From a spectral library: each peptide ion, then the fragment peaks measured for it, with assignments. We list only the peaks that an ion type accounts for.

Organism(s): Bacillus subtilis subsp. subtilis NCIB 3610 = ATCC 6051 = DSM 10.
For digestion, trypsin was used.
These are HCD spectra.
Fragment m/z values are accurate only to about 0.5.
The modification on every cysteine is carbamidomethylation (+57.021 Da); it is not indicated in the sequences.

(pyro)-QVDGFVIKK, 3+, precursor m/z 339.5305
211.17:521 b2; 244.34:138 y4++; 275.19:999 y2; 388.34:677 y3; 389.27:203 y3 13C; 487.25:595 y4; 488.31:232 y4 13C
Confidence: 0.99